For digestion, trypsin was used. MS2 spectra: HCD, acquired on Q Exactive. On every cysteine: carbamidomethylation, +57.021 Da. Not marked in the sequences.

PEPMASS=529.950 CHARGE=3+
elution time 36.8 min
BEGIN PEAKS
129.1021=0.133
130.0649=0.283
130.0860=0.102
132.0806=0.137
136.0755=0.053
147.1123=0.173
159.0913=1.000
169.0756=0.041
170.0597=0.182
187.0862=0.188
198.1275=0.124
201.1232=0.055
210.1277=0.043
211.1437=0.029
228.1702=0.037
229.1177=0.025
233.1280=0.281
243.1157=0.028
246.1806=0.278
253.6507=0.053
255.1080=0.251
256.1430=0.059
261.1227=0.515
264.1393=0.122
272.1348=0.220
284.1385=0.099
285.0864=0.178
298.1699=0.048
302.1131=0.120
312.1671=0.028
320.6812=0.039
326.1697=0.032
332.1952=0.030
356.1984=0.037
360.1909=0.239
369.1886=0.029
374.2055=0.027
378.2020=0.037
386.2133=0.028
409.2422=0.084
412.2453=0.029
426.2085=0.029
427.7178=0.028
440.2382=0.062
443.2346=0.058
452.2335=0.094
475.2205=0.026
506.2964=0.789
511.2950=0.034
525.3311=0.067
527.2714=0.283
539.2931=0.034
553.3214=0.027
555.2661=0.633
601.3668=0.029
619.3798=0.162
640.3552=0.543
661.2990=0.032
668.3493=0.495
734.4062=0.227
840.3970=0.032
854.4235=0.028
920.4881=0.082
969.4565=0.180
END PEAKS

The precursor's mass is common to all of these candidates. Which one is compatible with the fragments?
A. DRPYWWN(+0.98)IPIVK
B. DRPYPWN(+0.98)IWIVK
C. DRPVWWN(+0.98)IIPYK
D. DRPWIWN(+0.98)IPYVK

DRPWIWN(+0.98)IPYVK, labeled D.

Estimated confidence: almost certain
Peak assignments: 129.1021 (y1-H2O); 130.0860 (y1-NH3); 136.0755 (Y immonium); 147.1123 (y1); 159.0913 (W immonium); 201.1232 (int. N(+0.98)I-CO); 211.1437 (int. IP); 228.1702 (y2-H2O); 229.1177 (int. N(+0.98)I); 233.1280 (int. PY-CO); 246.1806 (y2); 253.6507 (y4 2+); 255.1080 (b2-NH3); 256.1430 (int. PW-CO); 261.1227 (int. PY); 272.1348 (b2); 284.1385 (int. PW); 302.1131 (int. WN(+0.98)); 326.1697 (int. N(+0.98)IP); 360.1909 (int. PYV); 369.1886 (b3); 374.2055 (int. IPY); 409.2422 (y3); 427.7178 (b6 2+); 440.2382 (int. RPW); 452.2335 (y7-NH3 2+); 506.2964 (y4); 527.2714 (a4); 553.3214 (int. RPWI); 555.2661 (b4); 619.3798 (y5); 640.3552 (a5); 668.3493 (b5); 734.4062 (y6); 854.4235 (b6); 920.4881 (y7); 969.4565 (b7)